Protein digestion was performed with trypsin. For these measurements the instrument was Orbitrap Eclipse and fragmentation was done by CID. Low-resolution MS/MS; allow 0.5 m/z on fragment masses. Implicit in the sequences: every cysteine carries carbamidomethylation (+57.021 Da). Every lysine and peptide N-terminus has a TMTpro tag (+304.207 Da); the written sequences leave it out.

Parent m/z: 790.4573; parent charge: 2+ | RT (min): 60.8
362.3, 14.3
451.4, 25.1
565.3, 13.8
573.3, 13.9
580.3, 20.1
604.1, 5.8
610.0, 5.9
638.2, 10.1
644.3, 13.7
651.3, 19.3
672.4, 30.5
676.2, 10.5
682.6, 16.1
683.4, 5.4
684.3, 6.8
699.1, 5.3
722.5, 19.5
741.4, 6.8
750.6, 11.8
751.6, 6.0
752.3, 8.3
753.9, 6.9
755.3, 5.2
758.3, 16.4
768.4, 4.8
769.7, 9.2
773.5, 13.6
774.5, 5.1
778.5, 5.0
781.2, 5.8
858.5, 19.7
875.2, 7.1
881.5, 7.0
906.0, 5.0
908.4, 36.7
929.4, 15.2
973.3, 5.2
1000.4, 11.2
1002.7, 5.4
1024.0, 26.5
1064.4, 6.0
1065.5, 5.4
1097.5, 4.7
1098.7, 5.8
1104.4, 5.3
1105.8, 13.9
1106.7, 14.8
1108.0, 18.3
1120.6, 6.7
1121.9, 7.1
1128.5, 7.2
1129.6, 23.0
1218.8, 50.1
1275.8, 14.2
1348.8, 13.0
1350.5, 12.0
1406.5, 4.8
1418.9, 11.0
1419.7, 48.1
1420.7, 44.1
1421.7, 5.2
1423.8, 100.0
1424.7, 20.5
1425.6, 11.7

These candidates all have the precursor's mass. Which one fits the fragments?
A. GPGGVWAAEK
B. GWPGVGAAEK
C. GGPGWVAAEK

A
The counts of b and y ions that match are 16 for A, 11 for B and 13 for C.

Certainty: high
Marked peaks:
- b1, 362.3
- y1, 451.4
- b4, 573.3
- y2, 580.3
- y9^2, 610.0
- y3, 651.3
- b5, 672.4
- y4, 722.5
- b6, 858.5
- y5, 908.4
- b7, 929.4
- b8, 1000.4
- y7, 1064.4
- b9, 1129.6
- y9, 1218.8